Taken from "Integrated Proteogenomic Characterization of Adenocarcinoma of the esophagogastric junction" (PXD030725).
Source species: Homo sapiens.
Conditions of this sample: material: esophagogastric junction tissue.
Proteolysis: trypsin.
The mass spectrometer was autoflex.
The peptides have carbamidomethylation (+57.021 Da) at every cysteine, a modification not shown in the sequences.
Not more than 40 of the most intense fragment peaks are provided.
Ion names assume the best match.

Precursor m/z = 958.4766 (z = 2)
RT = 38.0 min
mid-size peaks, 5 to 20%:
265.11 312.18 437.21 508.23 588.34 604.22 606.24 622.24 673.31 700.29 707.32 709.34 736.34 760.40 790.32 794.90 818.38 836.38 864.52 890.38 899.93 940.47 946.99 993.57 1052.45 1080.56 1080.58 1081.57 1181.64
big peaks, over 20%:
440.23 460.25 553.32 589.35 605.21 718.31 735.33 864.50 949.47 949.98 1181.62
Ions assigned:
312.18 → y_2
440.23 → y_3
553.32 → y_4
864.50 → y_7
1080.58 → y_9
1181.62 → y_10
622.24 → b_5
735.33 → b_6
836.38 → b_7
1052.45 → b_9
760.40 → y_13-NH3^2
604.22 → b_5-H2O
605.21 → b_5-NH3
718.31 → b_6-NH3
818.38 → b_7-H2O
265.11 → a_2
949.47 → p-H2O^2
949.98 → p-NH3^2
ID: EYSQNLTSEPTLLQHR (confidence 90%)
Elemental formula: C82H130N24O29
Bonds covered: 7 of 15
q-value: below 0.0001
Source protein: Epidermal growth factor receptor kinase substrate 8-like protein 3 (EPS8L3, Q8TE67)
Residues: 15-30
Observed mass: 1914.939 Da
Order not shown by the fragments: E1-N5, S8-E9, P10-L12, H15-R16